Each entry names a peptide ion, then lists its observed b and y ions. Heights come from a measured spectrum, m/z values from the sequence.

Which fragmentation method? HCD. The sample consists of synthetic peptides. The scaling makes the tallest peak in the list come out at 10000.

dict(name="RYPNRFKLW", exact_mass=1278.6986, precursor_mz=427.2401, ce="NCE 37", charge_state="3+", peaks={205.097: (2900, "y1"), 318.181: (400, "y2"), 320.172: (3000, "b2"), 344.188: (3201, "b5++"), 417.224: (500, "b3"), 417.722: (1500, "b6++"), 446.276: (200, "y3"), 480.774: (200, "y7++"), 481.770: (10000, "b7++"), 531.267: (1100, "b4"), 538.312: (800, "b8++"), 834.437: (400, "b6"), 960.541: (200, "y7"), 962.532: (100, "b7")})

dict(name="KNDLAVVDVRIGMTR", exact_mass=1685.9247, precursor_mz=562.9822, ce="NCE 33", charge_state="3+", peaks={175.119: (2700, "y1"), 243.145: (200, "b2"), 276.167: (100, "y2"), 358.172: (300, "b3"), 367.211: (200, "y6++"), 416.745: (10000, "y7++"), 464.229: (200, "y4"), 471.256: (200, "b4"), 474.258: (200, "y8++"), 523.792: (300, "y9++"), 573.327: (800, "y10++"), 577.313: (300, "y5"), 608.845: (1899, "y11++"), 641.362: (400, "b6"), 665.387: (1600, "y12++"), 706.390: (100, "b13++"), 722.901: (1899, "y13++"), 779.922: (3799, "y14++"), 832.482: (200, "y7"), 855.457: (600, "b8")})

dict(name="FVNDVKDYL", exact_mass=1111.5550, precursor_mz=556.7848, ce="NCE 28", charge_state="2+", peaks={132.102: (1600, "y1"), 247.144: (5400, "b2"), 295.165: (500, "y2"), 361.187: (700, "b3"), 409.706: (200, "b7++"), 410.192: (100, "y3"), 433.716: (200, "y7++"), 476.214: (900, "b4"), 483.251: (400, "y8++"), 491.237: (200, "b8++"), 538.287: (3201, "y4"), 575.282: (300, "b5"), 637.356: (2300, "y5"), 752.383: (1600, "y6"), 818.404: (1100, "b7"), 866.425: (10000, "y7"), 965.494: (1100, "y8"), 981.468: (900, "b8")})

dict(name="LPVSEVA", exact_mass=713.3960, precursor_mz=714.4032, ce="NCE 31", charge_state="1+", peaks={211.144: (10000, "b2"), 310.213: (6602, "b3"), 397.245: (3999, "b4"), 526.287: (9600, "b5"), 601.319: (3601, "y6"), 625.356: (3899, "b6")})

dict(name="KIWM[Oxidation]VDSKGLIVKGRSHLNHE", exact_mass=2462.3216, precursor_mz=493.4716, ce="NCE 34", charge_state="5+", peaks={148.060: (10000, "y1"), 242.186: (728, "b2"), 285.119: (2183, "y2"), 354.520: (364, "b9+++"), 359.856: (182, "y9+++"), 392.879: (909, "y10+++"), 399.162: (909, "y3"), 428.266: (364, "b3"), 430.574: (546, "y11+++"), 475.234: (3275, "y8++"), 487.276: (2183, "y13+++"), 524.637: (546, "b14+++"), 529.974: (728, "y14+++"), 531.276: (1273, "b9++"), 539.281: (4911, "y9++"), 558.985: (2183, "y15+++"), 575.301: (1091, "b4"), 587.818: (909, "b10++"), 588.815: (4365, "y10++"), 597.327: (2000, "y16+++"), 630.350: (1818, "y17+++"), 644.360: (728, "b11++"), 645.357: (1818, "y11++"), 674.369: (1091, "b5"), 679.362: (1273, "y18+++"), 730.410: (2365, "y13++"), 741.388: (728, "y19+++"), 789.396: (1091, "b6")})

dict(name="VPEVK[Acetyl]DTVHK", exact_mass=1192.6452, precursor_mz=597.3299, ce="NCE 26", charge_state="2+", peaks={147.113: (300, "y1"), 197.128: (400, "b2"), 284.172: (500, "y2"), 326.171: (600, "b3"), 425.239: (200, "b4"), 484.288: (300, "y4"), 499.269: (300, "y8++"), 524.277: (400, "b9++"), 547.796: (10000, "y9++"), 595.345: (100, "b5"), 599.315: (400, "y5"), 710.372: (200, "b6"), 769.420: (700, "y6"), 811.420: (100, "b7"), 868.489: (700, "y7"), 910.488: (200, "b8"), 997.531: (900, "y8"), 1047.547: (200, "b9"), 1094.584: (300, "y9")})

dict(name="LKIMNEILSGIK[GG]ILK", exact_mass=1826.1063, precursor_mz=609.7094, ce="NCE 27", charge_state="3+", peaks={147.113: (1500, "y1"), 242.186: (1500, "b2"), 260.197: (700, "y2"), 364.755: (500, "y5++"), 365.202: (1300, "b6++"), 373.281: (700, "y3"), 393.266: (600, "y6++"), 421.744: (600, "b7++"), 436.782: (1801, "y7++"), 478.286: (400, "b8++"), 493.324: (1700, "y8++"), 521.802: (500, "b9++"), 615.419: (2300, "y4"), 671.409: (500, "y11++"), 727.924: (600, "b12++"), 728.503: (1000, "y5"), 729.396: (5098, "b6"), 736.929: (800, "y12++"), 784.466: (500, "b13++"), 785.524: (3601, "y6"), 793.471: (1700, "y13++"), 841.008: (500, "b14++"), 842.480: (5898, "b7"), 857.518: (400, "y14++"), 872.556: (10000, "y7"), 955.565: (1600, "b8"), 985.640: (5698, "y8"), 1042.597: (400, "b9"), 1098.724: (400, "y9"), 1099.618: (800, "b10")})